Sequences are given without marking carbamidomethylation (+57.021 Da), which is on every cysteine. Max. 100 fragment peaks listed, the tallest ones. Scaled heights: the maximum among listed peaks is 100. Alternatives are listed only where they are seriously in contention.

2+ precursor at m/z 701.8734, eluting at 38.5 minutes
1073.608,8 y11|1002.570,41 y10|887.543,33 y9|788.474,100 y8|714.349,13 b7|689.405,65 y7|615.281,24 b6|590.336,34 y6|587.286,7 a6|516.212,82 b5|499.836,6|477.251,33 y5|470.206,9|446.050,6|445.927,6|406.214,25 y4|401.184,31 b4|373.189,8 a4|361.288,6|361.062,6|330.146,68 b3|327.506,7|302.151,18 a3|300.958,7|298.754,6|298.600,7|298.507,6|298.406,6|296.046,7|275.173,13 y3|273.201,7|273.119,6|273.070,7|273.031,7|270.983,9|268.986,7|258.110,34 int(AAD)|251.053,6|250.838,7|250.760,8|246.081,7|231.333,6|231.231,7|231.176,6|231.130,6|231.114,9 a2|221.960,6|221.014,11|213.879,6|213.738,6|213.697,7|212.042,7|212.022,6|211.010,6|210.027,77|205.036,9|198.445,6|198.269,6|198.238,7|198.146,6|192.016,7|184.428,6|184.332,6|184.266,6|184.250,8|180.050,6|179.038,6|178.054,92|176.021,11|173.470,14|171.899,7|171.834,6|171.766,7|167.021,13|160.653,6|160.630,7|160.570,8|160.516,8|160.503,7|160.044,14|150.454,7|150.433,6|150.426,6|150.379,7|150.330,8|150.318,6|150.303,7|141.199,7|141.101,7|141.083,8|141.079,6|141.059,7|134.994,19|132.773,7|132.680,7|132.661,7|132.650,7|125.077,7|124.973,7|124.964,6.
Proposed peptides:
1) (-17.03)-QFAADVVVLAMGAK 99%
Theoretical neutral mass: 1401.7326 Da
Precursor mass error: -0.3 ppm

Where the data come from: The specimen is from Candidatus Kuenenia stuttgartensis. The sample: run type: fraction series; strain: CSTR1; material: cell extract; extract: size exclusion fraction F18 (0.5 mL); fraction: F18. Proteins were proteolysed with trypsin. The peptide ions were fragmented by HCD; the mass spectrometer was Orbitrap Fusion.